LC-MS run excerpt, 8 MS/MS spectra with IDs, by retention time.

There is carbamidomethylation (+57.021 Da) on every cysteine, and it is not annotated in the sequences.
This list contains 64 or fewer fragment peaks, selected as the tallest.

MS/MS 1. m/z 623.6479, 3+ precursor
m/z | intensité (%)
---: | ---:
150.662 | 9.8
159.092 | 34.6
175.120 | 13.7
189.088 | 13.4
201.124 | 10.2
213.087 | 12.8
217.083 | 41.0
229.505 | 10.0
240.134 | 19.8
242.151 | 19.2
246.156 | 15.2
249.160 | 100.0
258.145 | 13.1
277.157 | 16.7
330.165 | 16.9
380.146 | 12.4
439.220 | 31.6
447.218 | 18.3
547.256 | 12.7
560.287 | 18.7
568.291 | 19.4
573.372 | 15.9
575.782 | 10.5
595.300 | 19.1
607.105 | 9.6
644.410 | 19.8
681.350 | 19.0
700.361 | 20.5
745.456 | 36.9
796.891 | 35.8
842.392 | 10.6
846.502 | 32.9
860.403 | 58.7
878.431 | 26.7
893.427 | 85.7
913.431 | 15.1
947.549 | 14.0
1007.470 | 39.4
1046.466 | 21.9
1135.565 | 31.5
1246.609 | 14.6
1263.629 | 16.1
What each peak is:
m/z 439.220: y3
m/z 681.350: y5
m/z 893.427: y7
m/z 447.218: y7^2+
m/z 1007.470: y8
m/z 1135.565: y9
m/z 568.291: y9^2+
m/z 1263.629: y10
m/z 796.891: y13^2+
m/z 878.431: y14^2+
m/z 277.157: b2
m/z 258.145: y2-18
m/z 1246.609: y10-17
m/z 249.160: a2
m/z 189.088: internal SE-28
m/z 213.087: internal PD
m/z 217.083: internal SE
m/z 242.151: internal IQ
m/z 330.165: internal SEI
m/z 380.146: internal YSE
First choice: IYSEIQKNPDELYEK
Confidence: very strong, 99%

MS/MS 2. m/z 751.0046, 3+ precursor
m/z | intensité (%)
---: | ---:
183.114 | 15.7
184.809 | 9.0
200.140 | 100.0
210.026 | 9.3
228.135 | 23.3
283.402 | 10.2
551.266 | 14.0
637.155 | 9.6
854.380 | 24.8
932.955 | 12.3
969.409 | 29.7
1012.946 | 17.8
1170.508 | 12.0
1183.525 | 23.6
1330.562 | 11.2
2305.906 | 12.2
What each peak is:
m/z 551.266: y5
m/z 854.380: y8
m/z 969.409: y9
m/z 1330.562: y12
m/z 228.135: b2
m/z 1183.525: b10
m/z 200.140: a2
First choice: NIESGKYEFDVDSSETDSTK
Confidence: strong, 90%

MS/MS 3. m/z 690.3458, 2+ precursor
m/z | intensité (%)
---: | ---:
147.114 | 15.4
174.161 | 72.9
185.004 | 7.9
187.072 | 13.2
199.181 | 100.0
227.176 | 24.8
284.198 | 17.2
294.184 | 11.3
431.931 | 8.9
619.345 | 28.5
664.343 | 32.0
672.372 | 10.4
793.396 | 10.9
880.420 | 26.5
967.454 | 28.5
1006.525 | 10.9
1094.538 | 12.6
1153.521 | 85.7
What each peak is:
m/z 147.114: y1
m/z 294.184: y2
m/z 664.343: y7
m/z 793.396: y8
m/z 880.420: y9
m/z 967.454: y10
m/z 1153.521: y12
m/z 227.176: b2
m/z 284.198: b3
m/z 199.181: a2
m/z 187.072: internal GE
First choice: LLGESSEGGANAFK
Confidence: very strong, 99%

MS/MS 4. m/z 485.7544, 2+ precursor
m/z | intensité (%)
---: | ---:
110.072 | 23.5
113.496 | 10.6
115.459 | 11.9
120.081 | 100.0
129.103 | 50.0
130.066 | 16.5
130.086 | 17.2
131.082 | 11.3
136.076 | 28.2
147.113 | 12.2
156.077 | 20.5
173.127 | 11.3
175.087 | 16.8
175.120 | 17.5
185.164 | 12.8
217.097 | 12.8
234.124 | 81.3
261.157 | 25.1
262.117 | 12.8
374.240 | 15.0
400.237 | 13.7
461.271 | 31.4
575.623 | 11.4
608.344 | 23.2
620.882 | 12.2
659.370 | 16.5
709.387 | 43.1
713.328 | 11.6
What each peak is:
m/z 147.113: y1
m/z 261.157: y2
m/z 374.240: y3
m/z 461.271: y4
m/z 608.344: y5
m/z 709.387: y6
m/z 262.117: b2
m/z 129.103: y1-18
m/z 130.086: y1-17
m/z 234.124: a2
m/z 120.081: imm(F)
First choice: NFTFSLNK
Confidence: very strong, 99%

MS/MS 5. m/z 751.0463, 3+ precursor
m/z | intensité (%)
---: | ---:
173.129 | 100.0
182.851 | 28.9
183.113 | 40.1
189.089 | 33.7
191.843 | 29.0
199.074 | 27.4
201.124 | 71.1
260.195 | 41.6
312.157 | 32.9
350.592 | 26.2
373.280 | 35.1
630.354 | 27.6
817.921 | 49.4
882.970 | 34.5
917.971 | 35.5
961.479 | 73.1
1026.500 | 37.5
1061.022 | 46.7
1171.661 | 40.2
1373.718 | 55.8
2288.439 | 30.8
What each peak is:
m/z 260.195: y2
m/z 373.280: y3
m/z 1171.661: y10
m/z 1373.718: y12
m/z 817.921: y14^2+
m/z 917.971: y16^2+
m/z 961.479: y17^2+
m/z 201.124: b2
m/z 1061.022: y19-17^2+
m/z 183.113: b2-18
m/z 312.157: b3-18
m/z 173.129: a2
First choice: LSESAENFDSLDNKNDVLLK
Confidence: strong, 90%

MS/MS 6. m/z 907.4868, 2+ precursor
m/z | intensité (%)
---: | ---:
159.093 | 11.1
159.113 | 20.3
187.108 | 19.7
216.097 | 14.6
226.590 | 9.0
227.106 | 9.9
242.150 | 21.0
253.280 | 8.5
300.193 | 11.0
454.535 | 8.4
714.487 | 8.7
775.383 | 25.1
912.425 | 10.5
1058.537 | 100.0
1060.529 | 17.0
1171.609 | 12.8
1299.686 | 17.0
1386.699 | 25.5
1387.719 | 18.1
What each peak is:
m/z 775.383: y7
m/z 1058.537: y10
m/z 1171.609: y11
m/z 1299.686: y13
m/z 1386.699: y14
m/z 187.108: b2
m/z 300.193: b3
m/z 159.113: a2
m/z 216.097: internal QS
m/z 242.150: internal LQ
First choice: SVLQSGALPSVGVDELDK
Confidence: strong, 90%

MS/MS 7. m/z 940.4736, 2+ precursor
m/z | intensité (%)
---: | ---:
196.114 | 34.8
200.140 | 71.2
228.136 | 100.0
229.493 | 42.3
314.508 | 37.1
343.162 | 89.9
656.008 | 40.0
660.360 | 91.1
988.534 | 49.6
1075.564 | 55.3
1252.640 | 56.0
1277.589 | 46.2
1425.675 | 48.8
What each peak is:
m/z 660.360: y6
m/z 988.534: y10
m/z 1075.564: y11
m/z 228.136: b2
m/z 343.162: b3
m/z 200.140: a2
First choice: NLDLFDSSGLSAPSDLTK
Confidence: strong, 90%

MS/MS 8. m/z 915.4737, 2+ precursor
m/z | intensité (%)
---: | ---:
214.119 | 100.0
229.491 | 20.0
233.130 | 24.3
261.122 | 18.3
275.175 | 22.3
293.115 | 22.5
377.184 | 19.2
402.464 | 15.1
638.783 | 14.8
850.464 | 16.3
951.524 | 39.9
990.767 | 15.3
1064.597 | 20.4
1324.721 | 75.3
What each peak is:
m/z 275.175: y3
m/z 850.464: y8
m/z 951.524: y9
m/z 1064.597: y10
m/z 1324.721: y12
m/z 214.119: b2
m/z 377.184: b3
m/z 293.115: internal YE
First choice: VNYEPYLTAYDLIGAK
Confidence: strong, 90%

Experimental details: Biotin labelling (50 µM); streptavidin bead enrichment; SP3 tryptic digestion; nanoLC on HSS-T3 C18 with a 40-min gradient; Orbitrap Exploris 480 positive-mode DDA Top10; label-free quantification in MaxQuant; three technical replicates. Sample details: organism: Plasmodium falciparum; strain: NF54; extract: streptavidin pull-down of biotinylated proteins; method: nanoLC-MS/MS Orbitrap Exploris 480 DDA positive mode. The protease here was trypsin. Fragmentation used: HCD.